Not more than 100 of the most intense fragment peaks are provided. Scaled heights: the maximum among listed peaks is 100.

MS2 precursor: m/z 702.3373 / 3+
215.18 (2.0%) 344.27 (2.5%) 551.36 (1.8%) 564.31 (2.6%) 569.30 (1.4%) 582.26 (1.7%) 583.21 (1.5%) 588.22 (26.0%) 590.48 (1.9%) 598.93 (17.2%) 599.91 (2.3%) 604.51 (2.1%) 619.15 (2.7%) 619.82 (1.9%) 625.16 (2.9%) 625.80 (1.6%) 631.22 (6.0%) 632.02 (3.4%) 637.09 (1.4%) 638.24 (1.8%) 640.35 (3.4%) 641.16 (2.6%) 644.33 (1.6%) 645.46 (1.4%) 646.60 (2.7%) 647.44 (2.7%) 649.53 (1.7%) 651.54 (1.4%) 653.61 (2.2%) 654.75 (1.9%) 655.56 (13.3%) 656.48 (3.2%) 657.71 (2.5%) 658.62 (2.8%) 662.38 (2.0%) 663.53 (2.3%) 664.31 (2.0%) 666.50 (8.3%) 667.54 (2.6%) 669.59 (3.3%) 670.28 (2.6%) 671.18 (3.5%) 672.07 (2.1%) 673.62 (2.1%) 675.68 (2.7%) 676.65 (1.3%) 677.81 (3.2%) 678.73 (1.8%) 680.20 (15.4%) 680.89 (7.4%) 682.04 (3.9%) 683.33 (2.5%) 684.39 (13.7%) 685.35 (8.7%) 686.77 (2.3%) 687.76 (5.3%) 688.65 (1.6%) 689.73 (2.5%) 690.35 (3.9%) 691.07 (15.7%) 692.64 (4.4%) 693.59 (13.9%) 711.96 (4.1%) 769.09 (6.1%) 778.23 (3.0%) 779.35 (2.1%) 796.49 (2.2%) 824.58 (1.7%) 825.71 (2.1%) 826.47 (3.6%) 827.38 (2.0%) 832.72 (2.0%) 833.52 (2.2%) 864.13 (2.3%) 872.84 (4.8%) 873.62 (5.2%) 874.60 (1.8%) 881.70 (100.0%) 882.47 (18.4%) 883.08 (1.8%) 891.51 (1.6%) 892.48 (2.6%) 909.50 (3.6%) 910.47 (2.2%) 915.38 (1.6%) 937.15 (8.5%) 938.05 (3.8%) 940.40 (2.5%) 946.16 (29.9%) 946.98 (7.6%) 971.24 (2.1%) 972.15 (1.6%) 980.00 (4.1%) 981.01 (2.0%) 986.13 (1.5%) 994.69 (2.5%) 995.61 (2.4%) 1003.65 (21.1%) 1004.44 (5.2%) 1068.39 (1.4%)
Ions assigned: 881.70 is y14^2 | 946.16 is y15^2 | 588.22 is y14^3 | 1003.65 is y16^2 | 598.93 is y9^2 | 655.56 is y10^2 | 937.15 is y15-H2O^2 | 666.50 is y5 | 826.47 is y6 | 909.50 is b8 | 667.54 is y5 isotope | 683.33 is b6 | 344.27 is b3 | 940.40 is y7 | 796.49 is b7 | 910.47 is b8 isotope | 215.18 is b2 | 827.38 is y6 isotope
ID: VDEPQNLIKQNC(+57.02)DQFEK
Confidence in the match: almost certain, 99%
Other candidates: none
Modified residues: carbamidomethylation on C12; Calculated mass: 2103.9895 Da; Matched intensity: 46%; Backbone bonds with an ion: 9 of 16; Protein: Albumin (ALB, P02769); Residues: 404-420; Protein's organism: Bos taurus; Measured neutral mass: 2103.990 Da; Peptide ends: one end was not made by the enzyme; Stretches of unproven order: P4-N6, K9-Q10, D13-K17

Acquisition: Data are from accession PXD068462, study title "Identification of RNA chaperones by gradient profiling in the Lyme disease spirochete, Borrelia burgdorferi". Sample source (organism): Borreliella burgdorferi. Cell lysate separated on 10-40% glycerol gradient into 20 fractions; filter-aided SDS/urea digestion with trypsin, C18 desalting; nanoAcquity BEH C18 nanoLC, LTQ Orbitrap Velos, top-10 data-dependent CID, label-free. Sample conditions: run type: fraction series; strain: B31-5A4; material: cell lysate; medium: BSK-II medium; extract: glycerol gradient 10-40% fraction; fraction: fraction 1. The proteins were cleaved with trypsin. Fragmentation by CID; spectra measured on LTQ Orbitrap Velos. MS2 resolution: low (0.5 m/z tolerance).